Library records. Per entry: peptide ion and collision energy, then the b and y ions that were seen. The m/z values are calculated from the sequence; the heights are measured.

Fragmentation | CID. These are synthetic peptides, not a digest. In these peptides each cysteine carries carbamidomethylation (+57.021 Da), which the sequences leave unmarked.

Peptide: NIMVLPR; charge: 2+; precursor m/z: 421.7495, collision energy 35
    615.365 [100] y5
    228.134 [34] b2
    484.324 [22] y4
    385.256 [14] y3
    359.175 [11] b3
    458.243 [11] b4
    364.728 [6] y6(2+)
    272.172 [4] y2
    571.327 [3] b5
    308.186 [2] y5(2+)

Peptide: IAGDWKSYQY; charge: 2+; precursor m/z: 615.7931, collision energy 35
    525.256 [100] b9(2+)
    1046.458 [79] y8
    1049.505 [53] b9
    874.409 [36] y6
    543.256 [34] b5
    559.251 [33] y9(2+)
    921.446 [32] b8
    688.330 [24] y5
    357.177 [22] b4
    671.351 [17] b6
    1117.495 [16] y9
    185.128 [13] b2
    182.081 [11] y1
    310.140 [11] y2
    989.436 [10] y7
    758.383 [6] b7
    379.695 [5] b7(2+)
    473.203 [5] y3
    523.733 [5] y8(2+)
    560.235 [5] y4
    242.150 [3] b3
    461.227 [3] b8(2+)
    344.669 [2] y5(2+)

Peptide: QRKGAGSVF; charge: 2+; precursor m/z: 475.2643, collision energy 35
    392.725 [100] b8(2+)
    598.342 [13] b6
    166.086 [9] y1
    784.442 [9] b8
    343.191 [7] b7(2+)
    413.262 [7] b3
    541.320 [7] b5
    299.675 [6] b6(2+)
    285.167 [5] b2
    409.208 [5] y4
    411.235 [5] y8(2+)
    685.374 [4] b7
    265.155 [3] y2
    665.362 [3] y7
    271.164 [2] b5(2+)
    470.283 [2] b4
    480.245 [1] y5

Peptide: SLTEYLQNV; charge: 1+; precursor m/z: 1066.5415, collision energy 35
    949.463 [100] b8
    835.420 [86] b7
    707.361 [69] b6
    866.425 [29] y7
    636.335 [25] y5
    594.277 [22] b5
    473.272 [19] y4
    765.378 [14] y6
    360.188 [11] y3
    431.214 [3] b4

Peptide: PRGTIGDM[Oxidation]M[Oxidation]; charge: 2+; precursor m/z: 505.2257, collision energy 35
    697.363 [100] b7
    525.314 [74] b5
    313.089 [67] y2
    844.398 [53] b8
    485.137 [44] y4
    166.053 [27] y1
    422.703 [24] b8(2+)
    582.336 [21] b6
    412.230 [20] b4
    254.161 [17] b2
    428.116 [16] y3
    598.221 [16] y5
    756.290 [10] y7
    349.185 [4] b7(2+)
    263.161 [3] b5(2+)
    311.183 [3] b3
    456.699 [3] y8(2+)
    912.391 [3] y8
    699.269 [1] y6

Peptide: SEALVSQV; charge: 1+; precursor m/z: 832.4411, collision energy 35
    500.271 [100] b5
    715.362 [92] b7
    587.304 [33] b6
    616.366 [24] y6
    401.203 [23] b4
    288.119 [16] b3
    432.245 [14] y4
    545.329 [11] y5
    333.177 [7] y3

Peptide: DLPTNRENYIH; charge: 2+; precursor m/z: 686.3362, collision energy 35
    572.281 [100] y9(2+)
    628.823 [14] y10(2+)
    1143.554 [4] y9
    831.411 [2] y6
    945.454 [2] y7
    473.230 [1] y7(2+)
    1046.501 [1] y8

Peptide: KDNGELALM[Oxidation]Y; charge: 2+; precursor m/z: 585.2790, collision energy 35
    494.742 [100] b9(2+)
    841.441 [50] b8
    988.477 [48] b9
    329.117 [34] y2
    728.357 [31] b7
    544.236 [30] b5
    442.201 [26] y3
    657.320 [26] b6
    626.322 [19] y5
    513.238 [18] y4
    182.081 [17] y1
    421.224 [4] b8(2+)
    244.129 [1] b2
    415.194 [1] b4
    812.386 [1] y7